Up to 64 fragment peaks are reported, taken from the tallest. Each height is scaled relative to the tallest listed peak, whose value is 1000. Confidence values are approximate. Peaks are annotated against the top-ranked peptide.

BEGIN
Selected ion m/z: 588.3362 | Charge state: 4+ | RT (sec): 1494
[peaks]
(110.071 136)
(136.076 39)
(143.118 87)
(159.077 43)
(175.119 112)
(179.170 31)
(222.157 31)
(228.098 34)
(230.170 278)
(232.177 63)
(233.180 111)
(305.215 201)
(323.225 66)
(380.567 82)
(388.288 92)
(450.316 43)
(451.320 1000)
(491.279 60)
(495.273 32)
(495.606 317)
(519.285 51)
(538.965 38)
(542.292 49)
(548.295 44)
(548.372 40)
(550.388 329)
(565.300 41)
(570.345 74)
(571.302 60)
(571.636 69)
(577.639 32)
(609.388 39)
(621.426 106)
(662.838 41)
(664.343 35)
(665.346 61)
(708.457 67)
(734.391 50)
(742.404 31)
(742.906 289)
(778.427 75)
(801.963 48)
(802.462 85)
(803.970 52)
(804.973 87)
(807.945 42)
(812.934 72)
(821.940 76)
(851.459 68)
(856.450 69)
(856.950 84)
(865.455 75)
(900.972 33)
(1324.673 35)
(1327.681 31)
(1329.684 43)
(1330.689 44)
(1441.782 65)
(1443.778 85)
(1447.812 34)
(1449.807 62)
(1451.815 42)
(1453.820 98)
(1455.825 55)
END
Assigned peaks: internal AS (159.077), intact tag (305.215), b4(3+) (380.567), y1 (451.320), y7(2+) (491.279), b7(3+) (495.606), b8(3+) (519.285), b9(3+) (548.295), y2 (550.388), b4(2+) (570.345), y3 (621.426), y4 (708.457), b7-NH3(2+) (734.391), b7(2+) (742.906), b8(2+) (778.427), b9-H2O(2+) (812.934), b9(2+) (821.940), b10-H2O(2+) (856.450), b10-NH3(2+) (856.950), b10(2+) (865.455), b11(2+) (900.972)
Candidates:
  (tmtpro)-RK(tmtpro)MDETDASSAVK(tmtpro) 99%
PTMs: a TMTpro tag on the N-terminus, a TMTpro tag on K2 and a TMTpro tag on K13 | Mass error: +0.6 ppm | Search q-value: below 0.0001 | Protein: TAR DNA-binding protein 43 (TARDBP, Q13148) | Protein positions: 83-95 | Protein's organism: Homo sapiens

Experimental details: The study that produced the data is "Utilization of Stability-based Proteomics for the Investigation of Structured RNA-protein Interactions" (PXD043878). Sample origin: Homo sapiens. Peptides were produced with trypsin as the protease. Acquisition: HCD on Orbitrap Exploris 480.